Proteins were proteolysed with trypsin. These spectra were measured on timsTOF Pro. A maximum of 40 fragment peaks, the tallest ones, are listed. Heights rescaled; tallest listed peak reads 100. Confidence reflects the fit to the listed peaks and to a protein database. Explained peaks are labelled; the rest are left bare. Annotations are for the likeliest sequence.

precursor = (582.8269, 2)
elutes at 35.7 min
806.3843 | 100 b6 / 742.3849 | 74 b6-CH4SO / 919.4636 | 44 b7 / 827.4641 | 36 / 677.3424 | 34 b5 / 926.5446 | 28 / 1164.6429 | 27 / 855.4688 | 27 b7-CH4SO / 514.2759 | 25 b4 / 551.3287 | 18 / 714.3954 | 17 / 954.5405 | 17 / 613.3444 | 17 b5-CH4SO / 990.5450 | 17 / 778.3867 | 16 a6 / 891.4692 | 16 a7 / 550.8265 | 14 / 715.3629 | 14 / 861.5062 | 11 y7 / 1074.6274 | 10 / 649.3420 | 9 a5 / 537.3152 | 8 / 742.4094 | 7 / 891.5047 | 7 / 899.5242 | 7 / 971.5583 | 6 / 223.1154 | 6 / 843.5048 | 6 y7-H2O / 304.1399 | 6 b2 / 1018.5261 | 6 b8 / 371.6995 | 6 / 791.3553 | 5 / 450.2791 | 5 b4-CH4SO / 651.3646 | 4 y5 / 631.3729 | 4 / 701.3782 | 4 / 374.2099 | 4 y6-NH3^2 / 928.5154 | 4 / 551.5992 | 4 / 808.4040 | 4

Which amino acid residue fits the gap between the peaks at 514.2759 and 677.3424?
Observed 163.0665, residue mass 163.0633, matched to tyrosine (Y).

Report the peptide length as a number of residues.
Residues: 9.

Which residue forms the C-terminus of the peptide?
Lysine (K).

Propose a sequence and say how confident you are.
M[+15.9949]RPLYELVK 99%

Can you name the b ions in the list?
b2, b4, b5, b6, b7 and b8.

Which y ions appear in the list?
y5 and y7.

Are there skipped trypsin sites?
There are none.

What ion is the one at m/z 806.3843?
The peak at m/z 806.3843 comes from b6, that is, the first 6 residues (MRPLYE), charge 1+.